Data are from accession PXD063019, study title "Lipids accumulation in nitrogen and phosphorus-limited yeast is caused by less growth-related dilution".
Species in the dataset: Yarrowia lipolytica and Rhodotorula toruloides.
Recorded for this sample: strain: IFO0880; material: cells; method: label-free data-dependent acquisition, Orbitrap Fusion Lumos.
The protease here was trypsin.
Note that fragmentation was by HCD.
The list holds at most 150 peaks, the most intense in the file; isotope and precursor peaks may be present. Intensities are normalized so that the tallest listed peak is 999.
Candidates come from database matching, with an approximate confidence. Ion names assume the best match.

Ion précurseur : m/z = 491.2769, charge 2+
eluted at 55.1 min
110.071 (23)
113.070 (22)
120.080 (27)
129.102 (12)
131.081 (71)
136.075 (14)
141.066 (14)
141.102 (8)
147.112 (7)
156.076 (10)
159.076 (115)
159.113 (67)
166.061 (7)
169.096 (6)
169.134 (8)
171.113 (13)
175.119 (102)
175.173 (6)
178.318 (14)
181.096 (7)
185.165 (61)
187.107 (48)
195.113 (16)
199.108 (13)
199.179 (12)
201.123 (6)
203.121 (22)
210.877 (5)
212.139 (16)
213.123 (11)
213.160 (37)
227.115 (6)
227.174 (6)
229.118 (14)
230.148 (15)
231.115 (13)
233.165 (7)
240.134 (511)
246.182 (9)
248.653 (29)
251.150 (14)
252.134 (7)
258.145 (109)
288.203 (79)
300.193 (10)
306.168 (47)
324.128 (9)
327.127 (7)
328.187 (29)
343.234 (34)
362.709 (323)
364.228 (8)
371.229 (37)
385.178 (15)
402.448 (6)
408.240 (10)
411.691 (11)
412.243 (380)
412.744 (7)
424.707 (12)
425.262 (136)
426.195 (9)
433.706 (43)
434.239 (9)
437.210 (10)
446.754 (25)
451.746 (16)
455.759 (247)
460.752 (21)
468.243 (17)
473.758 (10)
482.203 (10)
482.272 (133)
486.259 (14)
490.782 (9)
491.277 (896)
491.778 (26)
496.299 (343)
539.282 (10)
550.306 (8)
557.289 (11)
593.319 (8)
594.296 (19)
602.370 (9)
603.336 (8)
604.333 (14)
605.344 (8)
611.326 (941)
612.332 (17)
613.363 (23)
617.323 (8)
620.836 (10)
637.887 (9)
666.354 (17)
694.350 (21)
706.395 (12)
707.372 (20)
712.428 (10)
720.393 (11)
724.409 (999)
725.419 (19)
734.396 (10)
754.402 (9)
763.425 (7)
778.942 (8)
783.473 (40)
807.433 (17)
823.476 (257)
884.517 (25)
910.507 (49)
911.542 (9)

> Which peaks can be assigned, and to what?
175.12 (y1+ +R); 288.20 (y2+ +L); 425.26 (y3+ +H); 496.30 (y4+ +A); 248.65 (y4++); 611.33 (y5+ +D); 306.17 (y5++); 724.41 (y6+ +L); 362.71 (y6++); 823.48 (y7+ +V); 412.24 (y7++); 910.51 (y8+ +S); 455.76 (y8++); 159.08 (b2+ +AS); 258.15 (b3+ +V); 371.23 (b4+ +L); 486.26 (b5+ +D); 557.29 (b6+ +A); 694.35 (b7+ +H); 807.43 (b8+ +L); 408.24 (y3-NH3+); 593.32 (y5-H2O+); 594.30 (y5-NH3+); 706.40 (y6-H2O+); 446.75 (y8-H2O++); 141.07 (b2-H2O+); 240.13 (b3-H2O+); 468.24 (b5-H2O+); 539.28 (b6-H2O+); 131.08 (a2+); 230.15 (a3+); 343.23 (a4+); 666.35 (a7+); 482.27 (precursor-H2O++); 491.28 (precursor++); 159.11 (int SV-CO); 169.10 (int SV-H2O); 185.17 (int VL-CO); 187.11 (int SV); 201.12 (int LD-CO); 213.16 (int VL); 229.12 (int LD); 251.15 (int HL); 300.19 (int SVL); 324.13 (int DAH); 328.19 (int VLD); 110.07 (imm(H)); 412.74 (y7++ M+1); 491.78 (precursor++ M+1); 612.33 (y5+ M+1); 725.42 (y6+ M+1)

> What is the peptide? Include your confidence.
ASVLDAHLR [very strong, 99%]

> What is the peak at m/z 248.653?
The peak at m/z 248.653 is y4++: the last 4 residues (AHLR), charge 2+.

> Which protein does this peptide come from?
Eukaryotic translation initiation factor 3 subunit F (RHTO0S_02e01442g, A0A061AGY6, Rhodotorula toruloides), residues 31 to 39 (not unique: other genes encoding it, 2).